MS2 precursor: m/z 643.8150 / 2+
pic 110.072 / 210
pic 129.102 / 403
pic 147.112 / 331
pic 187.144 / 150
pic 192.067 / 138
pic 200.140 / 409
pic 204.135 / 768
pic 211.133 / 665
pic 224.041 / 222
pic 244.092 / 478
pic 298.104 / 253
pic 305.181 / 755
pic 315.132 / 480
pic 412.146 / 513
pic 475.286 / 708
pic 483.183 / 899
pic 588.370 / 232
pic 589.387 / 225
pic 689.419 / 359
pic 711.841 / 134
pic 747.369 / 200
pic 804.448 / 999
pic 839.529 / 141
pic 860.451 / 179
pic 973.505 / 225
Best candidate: [-17.0265]-QGENADTLGLTGK (secure)
Modifications: cyclisation to pyroglutamate on the N-terminus
Elemental formula: C53H87N15O22
Error: +0.3 ppm
Intensity explained: 71%
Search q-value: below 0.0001
Observed mass: 1285.615 Da
Residues whose order the peaks leave open: Q1-E3, G9-L10
Matched peaks:
  129.10 y(1)-H2O
  147.11 y(1)
  204.14 y(2)
  244.09 int. EN
  298.10 b(3)
  305.18 y(3)
  315.13 int. ENA
  412.15 b(4)
  475.29 y(5)
  483.18 b(5)
  588.37 y(6)
  689.42 y(7)
  804.45 y(8)

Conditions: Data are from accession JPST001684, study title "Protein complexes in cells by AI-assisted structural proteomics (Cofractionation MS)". The analysed material came from Bacillus subtilis subsp. subtilis str. 168. Sample details: strain: 168. The digest was prepared with trypsin. Acquisition was done on Q Exactive.